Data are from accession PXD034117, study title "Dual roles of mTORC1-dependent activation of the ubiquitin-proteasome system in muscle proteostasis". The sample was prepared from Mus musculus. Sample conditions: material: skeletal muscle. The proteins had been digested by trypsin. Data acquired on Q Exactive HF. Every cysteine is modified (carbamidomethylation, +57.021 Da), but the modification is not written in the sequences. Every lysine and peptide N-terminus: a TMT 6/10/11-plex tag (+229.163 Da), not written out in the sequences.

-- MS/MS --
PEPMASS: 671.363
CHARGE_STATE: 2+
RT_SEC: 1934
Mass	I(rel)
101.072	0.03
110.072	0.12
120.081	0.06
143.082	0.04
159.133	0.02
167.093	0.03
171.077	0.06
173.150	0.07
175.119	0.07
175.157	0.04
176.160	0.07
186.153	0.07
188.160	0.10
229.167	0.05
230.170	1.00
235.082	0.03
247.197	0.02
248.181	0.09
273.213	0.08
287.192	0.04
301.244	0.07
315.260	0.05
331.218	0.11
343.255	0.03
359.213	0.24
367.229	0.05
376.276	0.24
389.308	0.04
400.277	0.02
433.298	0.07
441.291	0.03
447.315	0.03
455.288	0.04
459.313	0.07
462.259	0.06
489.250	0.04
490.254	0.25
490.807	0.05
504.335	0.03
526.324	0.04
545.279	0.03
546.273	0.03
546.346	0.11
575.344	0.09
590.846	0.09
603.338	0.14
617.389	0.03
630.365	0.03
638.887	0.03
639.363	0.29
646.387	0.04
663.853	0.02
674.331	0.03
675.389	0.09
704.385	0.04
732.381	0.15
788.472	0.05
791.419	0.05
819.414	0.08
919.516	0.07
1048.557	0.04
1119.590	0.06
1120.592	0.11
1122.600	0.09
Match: EMIESM(ox)K
Confidence in the match: 0.99
Lower-ranked matches: n/a
Formula: C51[13C]8H102N10[15N]2O18S2
Bonds covered: 6 of 6
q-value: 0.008
Protein: NAD(P) transhydrogenase, mitochondrial (Nnt, Q61941)
Organism: Mus musculus
Neutral mass: 1340.711 Da
Order not fixed by the main ion series: none
Fragment assignments: intact tag at 230.170 | precursor-CH4SO^2 at 639.363 | b2 at 490.254 | y1 at 376.276 | b1 at 359.213 | b4 at 732.381 | b3 at 603.338 | y3-CH4SO at 546.346 | a1 at 331.218 | y4-CH4SO at 675.389 | a3 at 575.344 | b5 at 819.414 | y2-CH4SO at 459.313 | y6-CH4SO at 919.516 | a2 at 462.259 | y5-CH4SO at 788.472 | a5 at 791.419 | a4 at 704.385